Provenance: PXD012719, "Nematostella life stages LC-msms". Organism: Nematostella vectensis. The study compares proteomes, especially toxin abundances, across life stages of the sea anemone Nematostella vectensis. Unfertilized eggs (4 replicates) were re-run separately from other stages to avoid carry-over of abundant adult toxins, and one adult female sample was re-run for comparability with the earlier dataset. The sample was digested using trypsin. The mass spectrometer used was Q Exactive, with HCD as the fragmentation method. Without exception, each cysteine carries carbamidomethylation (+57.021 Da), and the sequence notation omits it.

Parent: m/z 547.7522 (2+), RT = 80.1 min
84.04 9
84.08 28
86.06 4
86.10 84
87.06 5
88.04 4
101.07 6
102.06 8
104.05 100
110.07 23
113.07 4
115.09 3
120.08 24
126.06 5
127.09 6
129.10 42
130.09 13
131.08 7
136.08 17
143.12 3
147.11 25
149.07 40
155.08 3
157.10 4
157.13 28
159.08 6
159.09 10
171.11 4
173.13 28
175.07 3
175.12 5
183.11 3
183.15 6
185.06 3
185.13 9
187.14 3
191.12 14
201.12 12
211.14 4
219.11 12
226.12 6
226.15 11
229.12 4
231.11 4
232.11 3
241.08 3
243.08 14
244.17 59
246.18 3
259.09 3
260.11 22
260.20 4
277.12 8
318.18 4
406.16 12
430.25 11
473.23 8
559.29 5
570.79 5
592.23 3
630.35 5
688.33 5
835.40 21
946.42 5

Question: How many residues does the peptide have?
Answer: Residue count: 8.

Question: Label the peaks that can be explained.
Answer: 147.11 [y1 +K], 244.17 [y2 +P], 430.25 [y3 +W], 559.29 [y4 +E], 688.33 [y5 +E], 835.40 [y6 +F], 260.11 [b2 +MQ], 129.10 [y1-H2O], 130.09 [y1-NH3], 226.15 [y2-H2O], 946.42 [y7-NH3], 473.23 [y7-H2O 2+], 243.08 [b2-NH3], 232.11 [a2], 406.16 [internal FEE], 84.04 [immonium E-H2O], 84.08 [immonium K-NH3], 101.07 [immonium Q], 102.06 [immonium E], 104.05 [immonium M], 120.08 [immonium F], 159.09 [immonium W]

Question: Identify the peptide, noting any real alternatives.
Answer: MQFEEWPK (confident, 99%)